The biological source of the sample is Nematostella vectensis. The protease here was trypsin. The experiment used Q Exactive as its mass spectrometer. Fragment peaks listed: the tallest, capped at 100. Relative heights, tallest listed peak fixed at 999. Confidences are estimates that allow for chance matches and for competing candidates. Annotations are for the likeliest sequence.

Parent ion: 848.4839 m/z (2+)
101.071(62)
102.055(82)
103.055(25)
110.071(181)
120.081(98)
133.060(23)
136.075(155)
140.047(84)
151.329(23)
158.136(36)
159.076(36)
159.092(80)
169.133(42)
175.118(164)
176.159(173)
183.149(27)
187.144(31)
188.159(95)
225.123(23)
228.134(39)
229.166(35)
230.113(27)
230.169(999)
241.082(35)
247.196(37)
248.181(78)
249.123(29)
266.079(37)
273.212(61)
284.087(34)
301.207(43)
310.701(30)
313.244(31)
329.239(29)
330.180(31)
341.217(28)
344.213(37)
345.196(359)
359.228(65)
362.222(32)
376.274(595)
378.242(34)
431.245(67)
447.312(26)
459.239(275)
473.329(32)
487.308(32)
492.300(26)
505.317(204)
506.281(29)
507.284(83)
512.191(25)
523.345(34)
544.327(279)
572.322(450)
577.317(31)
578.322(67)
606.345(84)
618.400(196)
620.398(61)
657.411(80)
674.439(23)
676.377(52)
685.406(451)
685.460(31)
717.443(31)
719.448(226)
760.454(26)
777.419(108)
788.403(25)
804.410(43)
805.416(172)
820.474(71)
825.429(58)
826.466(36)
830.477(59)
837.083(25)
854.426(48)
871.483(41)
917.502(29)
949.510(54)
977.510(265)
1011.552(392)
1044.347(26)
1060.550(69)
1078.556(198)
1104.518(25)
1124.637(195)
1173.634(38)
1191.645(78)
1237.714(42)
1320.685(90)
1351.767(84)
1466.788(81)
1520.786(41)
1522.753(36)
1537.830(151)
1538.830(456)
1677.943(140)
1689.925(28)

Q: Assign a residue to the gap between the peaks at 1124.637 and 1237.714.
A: The peaks are 113.077 apart, matching leucine or isoleucine (L/I) with residue mass 113.084.

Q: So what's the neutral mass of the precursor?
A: Evaluating 2 × (m/z − 1.00728) gives 1694.953 Da.

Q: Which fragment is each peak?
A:
- y_1 +K(tmt), 376.27
- y_2 +E, 505.32
- y_3 +L, 618.40
- y_4 +T, 719.45
- y_6 +YE, 1011.55
- y_6 2+, 506.28
- y_7 +L, 1124.64
- y_8 +L, 1237.71
- y_9 +N, 1351.77
- b_1 +(tmt)-D, 345.20
- b_2 +N, 459.24
- b_3 +L, 572.32
- b_4 +L, 685.41
- b_6 +YE, 977.51
- b_7 +T, 1078.56
- b_8 +L, 1191.65
- b_9 +E, 1320.69
- y_2-H2O, 487.31
- b_7-H2O, 1060.55
- b_8-H2O, 1173.63
- a_2, 431.25
- a_3, 544.33
- a_4, 657.41
- a_6, 949.51
- int(NL), 228.13
- int(NLL), 341.22
- imm E, 102.06
- imm Y, 136.08
- intact tag, 230.17

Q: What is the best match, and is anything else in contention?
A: (tmt)-DNLLYETLEK(tmt)
P(correct): 0.99

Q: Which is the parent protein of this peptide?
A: Peptidase S54 rhomboid domain-containing protein (NEMVEDRAFT_v1g228143, A7RJJ9), residues 130 to 139.

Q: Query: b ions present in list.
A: b1, b2, b3, b4, b6, b7, b8 and b9.